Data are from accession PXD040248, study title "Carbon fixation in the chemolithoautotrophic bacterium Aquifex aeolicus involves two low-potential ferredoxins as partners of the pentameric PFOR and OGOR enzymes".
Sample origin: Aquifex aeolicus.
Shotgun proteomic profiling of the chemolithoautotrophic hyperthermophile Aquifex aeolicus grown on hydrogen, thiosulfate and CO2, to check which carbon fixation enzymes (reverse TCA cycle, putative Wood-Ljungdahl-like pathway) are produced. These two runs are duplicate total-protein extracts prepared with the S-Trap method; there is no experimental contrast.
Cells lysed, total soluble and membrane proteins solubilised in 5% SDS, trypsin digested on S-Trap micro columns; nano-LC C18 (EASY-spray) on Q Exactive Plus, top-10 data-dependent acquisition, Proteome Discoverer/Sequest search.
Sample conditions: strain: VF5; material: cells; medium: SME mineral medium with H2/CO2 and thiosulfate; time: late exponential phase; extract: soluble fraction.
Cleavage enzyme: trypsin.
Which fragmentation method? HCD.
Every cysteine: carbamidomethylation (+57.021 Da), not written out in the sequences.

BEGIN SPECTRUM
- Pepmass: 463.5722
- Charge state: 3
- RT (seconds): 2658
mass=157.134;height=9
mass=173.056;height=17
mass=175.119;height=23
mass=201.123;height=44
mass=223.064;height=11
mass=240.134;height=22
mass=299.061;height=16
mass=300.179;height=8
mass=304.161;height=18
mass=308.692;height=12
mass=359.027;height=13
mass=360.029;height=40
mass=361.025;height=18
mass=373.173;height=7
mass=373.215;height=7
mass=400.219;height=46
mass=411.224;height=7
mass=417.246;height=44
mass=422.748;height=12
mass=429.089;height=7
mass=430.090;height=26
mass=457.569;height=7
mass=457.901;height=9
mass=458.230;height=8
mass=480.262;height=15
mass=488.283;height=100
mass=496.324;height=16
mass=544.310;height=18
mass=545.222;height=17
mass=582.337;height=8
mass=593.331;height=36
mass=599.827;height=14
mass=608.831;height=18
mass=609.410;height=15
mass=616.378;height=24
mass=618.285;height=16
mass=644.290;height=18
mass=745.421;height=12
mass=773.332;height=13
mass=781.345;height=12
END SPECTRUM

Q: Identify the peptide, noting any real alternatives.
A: GDEKDVEKAIER
P(correct): 0.99
Also possible: n/a

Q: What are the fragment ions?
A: b2 (173.056), y1 (175.119), y5-NH3²⁺ (300.179), y2 (304.161), y5²⁺ (308.692), internal DEK (373.173), y6²⁺ (373.215), y3-NH3 (400.219), y3 (417.246), y7²⁺ (422.748), parent-H2O³⁺ (457.569), parent-NH3³⁺ (457.901), y8²⁺ (480.262), y4 (488.283), y9²⁺ (544.310), b5 (545.222), y10-H2O²⁺ (599.827), y10²⁺ (608.831), y5 (616.378), b6 (644.290), y6 (745.421), b7 (773.332)